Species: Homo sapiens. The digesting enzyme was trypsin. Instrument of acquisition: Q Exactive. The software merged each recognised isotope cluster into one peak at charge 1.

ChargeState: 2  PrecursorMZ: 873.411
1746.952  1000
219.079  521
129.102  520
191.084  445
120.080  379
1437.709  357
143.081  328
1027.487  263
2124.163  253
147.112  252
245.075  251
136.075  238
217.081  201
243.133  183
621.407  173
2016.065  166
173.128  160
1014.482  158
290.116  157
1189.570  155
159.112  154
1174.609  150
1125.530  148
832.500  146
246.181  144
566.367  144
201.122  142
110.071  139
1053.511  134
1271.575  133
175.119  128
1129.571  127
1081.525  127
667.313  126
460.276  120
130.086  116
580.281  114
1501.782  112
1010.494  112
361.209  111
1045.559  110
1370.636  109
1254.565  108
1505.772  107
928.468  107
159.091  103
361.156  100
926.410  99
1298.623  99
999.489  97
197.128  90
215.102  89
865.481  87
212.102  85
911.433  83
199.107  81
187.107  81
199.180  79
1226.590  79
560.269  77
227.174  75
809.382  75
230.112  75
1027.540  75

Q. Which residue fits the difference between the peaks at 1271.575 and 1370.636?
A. Gap: 99.061 | Match: valine (V) | Residue mass: 99.068

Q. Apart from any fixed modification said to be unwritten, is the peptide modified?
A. The answer is no.

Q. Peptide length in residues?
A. The peptide has 17 residues.

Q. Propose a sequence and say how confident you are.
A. SMAASGNLGHTPFVDEL (0.99)

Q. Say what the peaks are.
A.
1014.482 y9
1298.623 y12
219.079 b2
290.116 b3
361.156 b4
926.410 b10
1271.575 b13
1370.636 b14
243.133 y2-H2O
1254.565 b13-NH3
191.084 a2
212.102 AAS-H2O internal
230.112 AAS internal
110.071 imm. H
120.080 imm. F

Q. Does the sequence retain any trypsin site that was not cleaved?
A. No missed cleavages.

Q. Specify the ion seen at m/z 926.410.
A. You are looking at b10 at m/z 926.410, which corresponds to the first 10 residues (SMAASGNLGH), charge 1+.

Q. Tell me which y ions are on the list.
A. y9 and y12.